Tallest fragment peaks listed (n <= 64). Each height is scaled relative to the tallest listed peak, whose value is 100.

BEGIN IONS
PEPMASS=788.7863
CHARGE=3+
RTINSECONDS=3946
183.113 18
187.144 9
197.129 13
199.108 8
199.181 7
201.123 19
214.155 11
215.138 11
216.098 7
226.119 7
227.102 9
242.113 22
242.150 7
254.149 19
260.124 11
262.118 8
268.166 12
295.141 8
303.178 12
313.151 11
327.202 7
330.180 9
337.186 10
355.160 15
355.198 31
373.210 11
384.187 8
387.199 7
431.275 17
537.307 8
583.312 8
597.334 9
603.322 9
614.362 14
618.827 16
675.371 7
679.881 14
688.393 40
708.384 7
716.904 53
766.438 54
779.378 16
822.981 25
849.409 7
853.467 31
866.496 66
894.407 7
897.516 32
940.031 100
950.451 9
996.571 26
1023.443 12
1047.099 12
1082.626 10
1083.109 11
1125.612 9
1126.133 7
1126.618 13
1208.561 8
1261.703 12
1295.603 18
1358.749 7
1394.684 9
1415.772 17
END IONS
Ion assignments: 303.178 = y2 +QR, 614.362 = y5 +PLT, 897.516 = y8 +PSV, 688.393 = y12++, 716.904 = y13++ +G, 766.438 = y14++ +V, 822.981 = y15++ +I, 866.496 = y16++ +S, 940.031 = y17++ +F, 996.571 = y18++ +L, 1047.099 = y19++ +T, 1126.133 = y21++ +SA, 201.123 = b2 +LS, 373.210 = b4 +AT, 387.199 = y3-NH3, 597.334 = y5-NH3, 1261.703 = y11-NH3, 1358.749 = y12-NH3, 679.881 = y12-NH3++, 1415.772 = y13-NH3, 183.113 = b2-H2O, 254.149 = b3-H2O, 355.198 = b4-H2O, 187.144 = int. TL-CO, 197.129 = int. VP, 215.138 = int. TL, 226.119 = int. PQ, 242.113 = int. SAT-H2O, 260.124 = int. SAT
Hits: {"LSATLFSIVGPPQRPSVPLTQR": "99%"}
Mods: none
Formula: C107H178N30O30
Mass error: +1.9 ppm
Share of listed intensity explained: 65%
Backbone bonds with an ion: 13 of 21
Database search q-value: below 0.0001
Order not fixed by the main ion series: P11-R14, P15-V17, P18-T20, Q21-R22

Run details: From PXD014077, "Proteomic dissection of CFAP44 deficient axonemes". The sample was taken from Leishmania mexicana MHOM/GT/2001/U1103. Conditions of this sample: strain: MHOM/GT/2001/U1103 Cas9 T7; material: flagellar skeletons (axonemes) of promastigotes; genotype: parental (Cas9 T7); extract: detergent- and salt-insoluble flagellar skeleton fraction. The protein sample was treated with trypsin for digestion. The mass spectrometer used was Q Exactive, with HCD as the fragmentation method.